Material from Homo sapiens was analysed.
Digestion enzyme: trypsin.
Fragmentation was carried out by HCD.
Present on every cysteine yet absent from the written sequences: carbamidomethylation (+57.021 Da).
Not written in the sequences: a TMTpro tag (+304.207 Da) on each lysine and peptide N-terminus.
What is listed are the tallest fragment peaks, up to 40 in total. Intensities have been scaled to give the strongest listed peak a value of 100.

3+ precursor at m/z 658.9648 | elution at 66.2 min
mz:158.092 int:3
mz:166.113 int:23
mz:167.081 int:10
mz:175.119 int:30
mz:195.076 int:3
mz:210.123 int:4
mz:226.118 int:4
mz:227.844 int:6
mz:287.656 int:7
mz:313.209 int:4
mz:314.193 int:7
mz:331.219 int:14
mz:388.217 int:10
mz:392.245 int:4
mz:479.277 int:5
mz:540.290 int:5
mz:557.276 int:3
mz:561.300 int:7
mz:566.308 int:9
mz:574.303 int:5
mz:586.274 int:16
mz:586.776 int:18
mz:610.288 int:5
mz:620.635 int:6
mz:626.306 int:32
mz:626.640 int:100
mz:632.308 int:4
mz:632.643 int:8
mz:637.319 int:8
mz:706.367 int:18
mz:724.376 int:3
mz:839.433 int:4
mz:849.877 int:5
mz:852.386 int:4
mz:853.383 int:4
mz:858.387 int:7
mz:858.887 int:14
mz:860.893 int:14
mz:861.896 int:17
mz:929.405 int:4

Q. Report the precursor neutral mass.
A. The neutral mass is 1973.873 Da, from (m/z − 1.00728) × 3.

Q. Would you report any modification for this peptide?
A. Yes - phosphorylation on S5.

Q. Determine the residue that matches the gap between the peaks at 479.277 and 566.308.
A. The peaks are 87.031 apart, matching serine (S) with residue mass 87.032.

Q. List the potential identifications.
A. {"SSSAS(ph)PQEQDQDRR": "98%"}

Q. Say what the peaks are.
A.
m/z 175.119: y1
m/z 331.219: y2
m/z 166.113: y2^2
m/z 574.303: y4
m/z 287.656: y4^2
m/z 586.274: y9^2
m/z 392.245: b1
m/z 479.277: b2
m/z 566.308: b3
m/z 158.092: y1-NH3
m/z 313.209: y2-H2O
m/z 314.193: y2-NH3
m/z 557.276: y4-NH3
m/z 929.405: y7-NH3
m/z 706.367: b5-H3PO4
m/z 626.306: precursor-H3PO4^3
m/z 586.776: y9^2 M+1

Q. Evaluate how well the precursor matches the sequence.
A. Taking 658.9661 as the calculated m/z, the error equals -2.0 ppm.